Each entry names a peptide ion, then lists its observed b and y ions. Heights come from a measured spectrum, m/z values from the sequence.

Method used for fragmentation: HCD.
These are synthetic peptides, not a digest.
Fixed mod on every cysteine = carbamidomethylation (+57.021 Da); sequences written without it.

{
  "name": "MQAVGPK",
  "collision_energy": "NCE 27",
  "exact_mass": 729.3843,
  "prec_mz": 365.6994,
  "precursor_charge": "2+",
  "mzs": [147.113, 244.166, 260.106, 301.187, 400.255, 471.293, 599.351],
  "intensities": [2497, 2612, 1354, 5429, 1345, 9999, 6869],
  "annotation": ["y1", "y2", "b2", "y3", "y4", "y5", "y6"]
}

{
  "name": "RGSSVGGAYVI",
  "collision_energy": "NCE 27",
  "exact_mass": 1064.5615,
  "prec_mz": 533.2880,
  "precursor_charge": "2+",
  "mzs": [132.102, 231.170, 336.675, 418.206, 467.741, 601.305, 672.342, 835.406, 934.474],
  "intensities": [2737, 1736, 1146, 472, 722, 673, 3901, 9999, 4284],
  "annotation": ["y1", "y2", "b8 2+", "b9 2+", "b10 2+", "b7", "b8", "b9", "b10"]
}

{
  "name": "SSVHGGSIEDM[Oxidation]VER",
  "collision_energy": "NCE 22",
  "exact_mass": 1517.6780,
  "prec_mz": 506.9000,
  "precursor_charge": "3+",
  "mzs": [175.119, 275.636, 304.162, 333.150, 363.182, 397.671, 403.230, 427.704, 454.213, 485.217, 550.265, 558.735, 612.274, 665.292, 672.790, 672.814, 725.358, 794.335, 854.400, 969.427],
  "intensities": [998, 2374, 4121, 4104, 1149, 2932, 3908, 4294, 978, 3515, 3901, 2837, 2844, 9999, 1494, 1494, 4414, 4682, 2802, 1360],
  "annotation": ["y1", "y4 2+", "y2", "y5 2+", "b8 2+", "y6 2+", "y3", "b9 2+", "y7 2+", "b10 2+", "y4", "b11 2+", "b7", "y5", "b13 2+", "y12 2+", "b8", "y6", "b9", "b10"]
}

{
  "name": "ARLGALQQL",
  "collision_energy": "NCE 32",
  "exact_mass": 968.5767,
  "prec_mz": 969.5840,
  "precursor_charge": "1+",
  "mzs": [228.146, 260.160, 341.230, 388.219, 469.288, 501.303, 582.372, 710.431, 742.446, 838.489],
  "intensities": [7143, 8446, 4074, 4831, 5341, 2724, 8110, 8988, 6176, 9999],
  "annotation": ["b2", "y2", "b3", "y3", "b5", "y4", "b6", "b7", "y7", "b8"]
}

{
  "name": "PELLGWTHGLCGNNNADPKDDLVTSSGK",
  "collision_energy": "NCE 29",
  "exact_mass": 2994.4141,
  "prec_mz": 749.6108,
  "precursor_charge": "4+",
  "mzs": [147.113, 204.134, 227.103, 291.166, 340.187, 378.198, 453.271, 467.743, 479.246, 496.253, 510.292, 525.277, 552.795, 573.804, 578.314, 631.317, 632.811, 687.988, 691.398, 696.372, 718.343, 733.675, 767.357, 775.364, 780.879, 797.419, 806.425, 829.384, 832.386, 837.900, 848.391, 866.411, 867.904, 886.086, 921.452, 923.780, 925.418, 934.478, 946.426, 966.794, 1002.968, 1031.479, 1049.547, 1100.008, 1104.584, 1146.600, 1150.532, 1261.627, 1264.614],
  "intensities": [348, 398, 4492, 395, 3003, 456, 669, 289, 807, 517, 156, 474, 176, 9999, 288, 230, 218, 202, 319, 227, 225, 668, 602, 244, 148, 275, 268, 403, 279, 122, 2673, 410, 172, 2223, 1058, 2907, 1775, 195, 733, 1173, 358, 909, 257, 170, 203, 1078, 160, 168, 137],
  "annotation": ["y1", "y2", "b2", "y3", "b3", "y4", "b4", "b8 2+", "y5", "b9 2+", "b5", "y10 2+", "b10 2+", "y11 2+", "y6", "y12 2+", "b11 2+", "y20 3+", "y7", "b6", "b13 2+", "y21 3+", "y22 3+", "b14 2+", "y15 2+", "b7", "y8", "y23 3+", "b15 2+", "y16 2+", "y24 3+", "y17 2+", "b16 2+", "y25 3+", "y9", "y26 3+", "b17 2+", "b8", "y18 2+", "y27 3+", "y19 2+", "y20 2+", "y10", "y21 2+", "b10", "y11", "y22 2+", "y12", "b11"]
}

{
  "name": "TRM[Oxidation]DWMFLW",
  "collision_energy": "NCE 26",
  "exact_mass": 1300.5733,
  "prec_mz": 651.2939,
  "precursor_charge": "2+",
  "mzs": [205.097, 318.181, 353.652, 419.173, 465.250, 492.707, 520.218, 549.249, 706.298, 837.338, 984.407, 1097.491],
  "intensities": [6713, 4016, 143, 489, 516, 1918, 519, 1792, 769, 3930, 9320, 9999],
  "annotation": ["y1", "y2", "b5 2+", "b6 2+", "y3", "b7 2+", "b4", "b8 2+", "b5", "b6", "b7", "b8"]
}

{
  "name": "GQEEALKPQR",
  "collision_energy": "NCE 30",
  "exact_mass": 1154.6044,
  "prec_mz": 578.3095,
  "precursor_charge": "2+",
  "mzs": [175.119, 186.087, 315.130, 400.230, 421.248, 444.173, 485.769, 515.210, 528.325, 628.294, 641.409, 712.446, 841.489, 970.532],
  "intensities": [2051, 4650, 1304, 9999, 1911, 1247, 4836, 2147, 3425, 3381, 3083, 2768, 2673, 3977],
  "annotation": ["y1", "b2", "b3", "y3", "y7 2+", "b4", "y8 2+", "b5", "y4", "b6", "y5", "y6", "y7", "y8"]
}

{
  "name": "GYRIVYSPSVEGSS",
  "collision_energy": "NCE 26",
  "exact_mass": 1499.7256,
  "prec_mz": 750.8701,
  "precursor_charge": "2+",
  "mzs": [106.050, 193.082, 250.103, 377.193, 379.146, 420.224, 468.751, 478.214, 490.277, 512.267, 561.801, 565.246, 589.346, 626.322, 640.828, 654.833, 662.299, 698.349, 749.331, 752.409, 839.441, 912.395, 936.494, 1011.463, 1023.526, 1122.594, 1124.547, 1251.637, 1280.648, 1308.658],
  "intensities": [923, 3657, 1933, 1686, 4956, 346, 837, 1157, 1251, 1680, 1926, 171, 5707, 3427, 552, 4040, 6952, 2522, 3630, 8993, 9999, 908, 257, 86, 3789, 8539, 90, 5175, 191, 2112],
  "annotation": ["y1", "y2", "y3", "b3", "y4", "b7 2+", "b8 2+", "y5", "b4", "b9 2+", "b10 2+", "y6", "b5", "b11 2+", "y12 2+", "b12 2+", "y7", "b13 2+", "y8", "b6", "b7", "y9", "b8", "y10", "b9", "b10", "y11", "b11", "y12", "b12"]
}

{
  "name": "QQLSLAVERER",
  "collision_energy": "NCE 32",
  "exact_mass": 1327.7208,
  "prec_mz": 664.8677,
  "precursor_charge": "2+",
  "mzs": [175.119, 257.124, 304.162, 344.690, 370.208, 380.209, 436.751, 457.241, 460.263, 480.267, 536.809, 570.325, 577.812, 589.305, 600.838, 641.362, 688.374, 740.430, 759.411, 869.473, 872.495, 959.527, 1025.574, 1072.611, 1154.616],
  "intensities": [9999, 5405, 1478, 193, 1694, 311, 494, 732, 3686, 1146, 1503, 274, 768, 987, 2058, 492, 1272, 279, 2807, 308, 1212, 3071, 434, 2856, 2529],
  "annotation": ["y1", "b2", "y2", "y5 2+", "b3", "y6 2+", "y7 2+", "b4", "y3", "y8 2+", "y9 2+", "b5", "b10 2+", "y4", "y10 2+", "b6", "y5", "b7", "y6", "b8", "y7", "y8", "b9", "y9", "b10"]
}

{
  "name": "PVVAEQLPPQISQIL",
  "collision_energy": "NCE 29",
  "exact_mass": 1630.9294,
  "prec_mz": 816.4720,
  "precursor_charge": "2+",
  "mzs": [132.102, 197.128, 245.186, 296.197, 367.234, 373.245, 460.277, 496.277, 573.361, 624.335, 701.419, 737.419, 798.472, 834.472, 895.525, 931.525, 1008.609, 1059.583, 1172.667, 1259.699, 1336.747, 1387.758],
  "intensities": [343, 960, 1317, 1138, 864, 229, 320, 1349, 68, 3462, 74, 9999, 541, 1022, 7807, 156, 135, 2527, 815, 298, 96, 583],
  "annotation": ["y1", "b2", "y2", "b3", "b4", "y3", "y4", "b5", "y5", "b6", "y6", "b7", "y7", "b8", "y8", "b9", "y9", "b10", "b11", "b12", "y12", "b13"]
}

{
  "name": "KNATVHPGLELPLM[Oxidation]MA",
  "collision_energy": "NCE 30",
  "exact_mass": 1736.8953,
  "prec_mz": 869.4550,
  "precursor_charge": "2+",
  "mzs": [221.095, 243.145, 314.182, 368.131, 415.230, 459.761, 481.215, 524.283, 578.268, 580.825, 629.351, 651.357, 685.893, 691.352, 748.410, 759.411, 805.407, 805.432, 824.931, 918.516, 1047.558, 1087.553, 1160.642, 1224.612, 1257.695, 1370.779],
  "intensities": [1410, 456, 514, 5566, 276, 280, 669, 2250, 9999, 4272, 3042, 8837, 4023, 1056, 374, 5893, 600, 600, 2055, 1288, 2915, 2258, 8852, 604, 432, 1555],
  "annotation": ["y2", "b2", "b3", "y3", "b4", "b9 2+", "y4", "b10 2+", "y5", "b11 2+", "b12 2+", "b6", "b13 2+", "y6", "b7", "b14 2+", "y15 2+", "b8", "b15 2+", "b9", "b10", "y10", "b11", "y11", "b12", "b13"]
}

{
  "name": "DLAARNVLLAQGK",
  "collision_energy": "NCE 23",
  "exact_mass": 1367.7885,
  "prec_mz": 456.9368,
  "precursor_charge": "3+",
  "mzs": [147.113, 204.134, 229.118, 258.661, 264.150, 300.155, 315.203, 321.172, 332.193, 364.737, 370.706, 403.230, 427.248, 483.790, 499.809, 516.314, 535.327, 570.846, 629.398, 641.337, 728.466, 740.405, 842.509, 853.489, 966.573],
  "intensities": [33, 152, 1301, 155, 10, 202, 135, 105, 153, 9, 649, 869, 200, 53, 164, 2333, 1504, 9999, 816, 456, 11, 1050, 27, 317, 14],
  "annotation": ["y1", "y2", "b2", "y5 2+", "b5 2+", "b3", "y6 2+", "b6 2+", "y3", "y7 2+", "b7 2+", "y4", "b8 2+", "b9 2+", "y9 2+", "y5", "y10 2+", "y11 2+", "y6", "b6", "y7", "b7", "y8", "b8", "b9"]
}